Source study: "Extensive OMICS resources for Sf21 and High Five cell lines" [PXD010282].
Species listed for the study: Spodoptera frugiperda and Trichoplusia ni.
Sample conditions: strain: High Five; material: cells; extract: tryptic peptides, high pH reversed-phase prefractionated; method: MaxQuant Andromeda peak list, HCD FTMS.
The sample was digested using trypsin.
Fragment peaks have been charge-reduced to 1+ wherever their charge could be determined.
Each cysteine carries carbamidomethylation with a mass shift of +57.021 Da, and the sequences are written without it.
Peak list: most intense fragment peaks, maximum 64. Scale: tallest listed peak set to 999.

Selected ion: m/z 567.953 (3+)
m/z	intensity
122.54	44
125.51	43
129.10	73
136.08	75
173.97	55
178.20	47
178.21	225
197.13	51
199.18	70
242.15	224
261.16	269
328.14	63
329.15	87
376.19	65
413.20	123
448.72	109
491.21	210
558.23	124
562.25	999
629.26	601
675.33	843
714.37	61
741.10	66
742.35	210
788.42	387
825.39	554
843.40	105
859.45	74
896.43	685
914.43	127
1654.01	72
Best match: [+43.0058]-FHTEALTALLADDNK
Reliability: 85%
Chemical formula: C74H116N20O26 | Theoretical neutral mass: 1700.8370 Da | Bond coverage: 10 of 14 | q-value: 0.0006 | Order taken from the database: F1-H2, T3-E4, N14-K15
Explained peaks: y5 562.25; y6 675.33; b8-H2O 896.43; b5 629.26; b7-H2O 825.39; y7 788.42; y2 261.16; y4 491.21; b6 742.35; b8 914.43; b4 558.23; b7-H2O 2+ 413.20; b8-H2O 2+ 448.72; b7 843.40; y8 859.45; y1-H2O 129.10; b2 328.14